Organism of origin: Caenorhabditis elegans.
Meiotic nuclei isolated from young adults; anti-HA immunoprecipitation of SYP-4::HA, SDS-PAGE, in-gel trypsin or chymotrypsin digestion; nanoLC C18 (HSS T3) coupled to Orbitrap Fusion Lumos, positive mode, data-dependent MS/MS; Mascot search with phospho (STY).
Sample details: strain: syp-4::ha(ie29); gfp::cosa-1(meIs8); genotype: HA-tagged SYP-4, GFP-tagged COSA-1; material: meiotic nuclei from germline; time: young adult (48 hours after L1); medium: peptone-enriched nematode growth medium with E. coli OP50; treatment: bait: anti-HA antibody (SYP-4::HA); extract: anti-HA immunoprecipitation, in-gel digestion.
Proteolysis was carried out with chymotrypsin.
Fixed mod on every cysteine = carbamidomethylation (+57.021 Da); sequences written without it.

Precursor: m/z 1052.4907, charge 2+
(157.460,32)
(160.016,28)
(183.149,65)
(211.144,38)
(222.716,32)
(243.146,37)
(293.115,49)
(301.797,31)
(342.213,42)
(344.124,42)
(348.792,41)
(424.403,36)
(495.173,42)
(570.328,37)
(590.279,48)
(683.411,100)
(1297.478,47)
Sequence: NKVIDIPIYTDDEYENY
Confidence: 90%
Chemical formula: C95H138N20O34
Error: -0.8 ppm
Matched intensity: 41%
Protein match: DNA methyltransferase 1-associated protein 1 (ekl-4, A8XQE0)
Position in protein: 112-128
Protein's organism: Caenorhabditis elegans
Stretches of unproven order: N1-K2, I4-D5, P7-Y17
Ion assignments: 243.146 (b2), 342.213 (b3), 495.173 (int(YTDD)), 570.328 (b5), 590.279 (int(PIYTD)), 683.411 (b6)